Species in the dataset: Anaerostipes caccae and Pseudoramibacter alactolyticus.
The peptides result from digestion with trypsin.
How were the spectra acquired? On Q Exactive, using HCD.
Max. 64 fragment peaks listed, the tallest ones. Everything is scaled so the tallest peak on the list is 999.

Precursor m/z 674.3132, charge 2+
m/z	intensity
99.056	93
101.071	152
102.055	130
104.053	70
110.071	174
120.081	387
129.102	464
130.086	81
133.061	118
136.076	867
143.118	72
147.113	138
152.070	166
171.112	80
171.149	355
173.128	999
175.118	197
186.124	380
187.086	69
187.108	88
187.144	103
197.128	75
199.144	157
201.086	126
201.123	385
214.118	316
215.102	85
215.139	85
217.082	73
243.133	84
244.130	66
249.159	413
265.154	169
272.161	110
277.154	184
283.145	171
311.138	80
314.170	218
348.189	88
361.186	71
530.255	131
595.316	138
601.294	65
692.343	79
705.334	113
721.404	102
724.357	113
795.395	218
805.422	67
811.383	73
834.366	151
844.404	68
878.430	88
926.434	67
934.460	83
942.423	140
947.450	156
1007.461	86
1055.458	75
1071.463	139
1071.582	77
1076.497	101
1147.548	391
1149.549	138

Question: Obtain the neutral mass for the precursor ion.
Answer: A neutral mass of 1346.612 Da follows from (m/z − 1.00728) × 2.

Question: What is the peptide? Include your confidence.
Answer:
1) YLEM(+15.99)AEGYVTR	90%

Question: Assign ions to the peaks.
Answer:
ion	m/z
E immonium	102.055
M immonium	104.053
Y immonium	136.076
y1+	175.118
a2+	249.159
b2+	277.154
y5+	595.316
y6+	724.357
y7+	795.395
y8-CH4SO+	878.430
y8+	942.423
y9+	1071.463

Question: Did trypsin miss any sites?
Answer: Count: 0.

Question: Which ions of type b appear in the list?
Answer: b2.

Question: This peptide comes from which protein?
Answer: NIF system FeS cluster assembly NifU N-terminal domain-containing protein (HMP0721_1176, E6MGP3, Pseudoramibacter alactolyticus), residues 164 to 174.

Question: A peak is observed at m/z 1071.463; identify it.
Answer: That peak, m/z 1071.463, is y9+: the last 9 residues (EMAEGYVTR), charge 1+.